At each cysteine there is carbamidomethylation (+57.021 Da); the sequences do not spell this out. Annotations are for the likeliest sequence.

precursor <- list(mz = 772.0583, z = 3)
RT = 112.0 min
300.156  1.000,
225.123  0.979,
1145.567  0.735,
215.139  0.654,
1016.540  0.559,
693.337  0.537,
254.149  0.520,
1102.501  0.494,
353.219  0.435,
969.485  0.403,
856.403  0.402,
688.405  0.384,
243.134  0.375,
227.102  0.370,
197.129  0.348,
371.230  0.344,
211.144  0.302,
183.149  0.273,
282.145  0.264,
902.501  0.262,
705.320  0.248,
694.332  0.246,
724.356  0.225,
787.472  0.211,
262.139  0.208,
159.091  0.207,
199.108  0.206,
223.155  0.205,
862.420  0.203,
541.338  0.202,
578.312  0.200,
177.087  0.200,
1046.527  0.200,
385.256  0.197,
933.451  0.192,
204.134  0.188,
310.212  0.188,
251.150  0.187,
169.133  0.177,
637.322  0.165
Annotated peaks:
262.139	y2
541.338	b5
637.322	y5
688.405	b6
724.356	y6
787.472	b7
902.501	b8
1016.540	b9
1102.501	y10
Peptide: KADLLFVDNPVGTGYSFVEDK, 0.90
Modified residues: none
Formula: C106H160N24O34
Calculated mass: 2313.1529 Da
Error: +0.1 ppm
Backbone bonds with an ion: 9 of 20
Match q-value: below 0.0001
Precursor neutral mass: 2313.153 Da
Residues the ladder does not order: K1-L5, P10-V11, G12-Y15, F17-E19, D20-K21

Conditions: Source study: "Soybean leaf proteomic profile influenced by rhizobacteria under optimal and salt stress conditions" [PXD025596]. The biological source of the sample is Glycine max. Digested with trypsin. Data were collected on Q Exactive HF.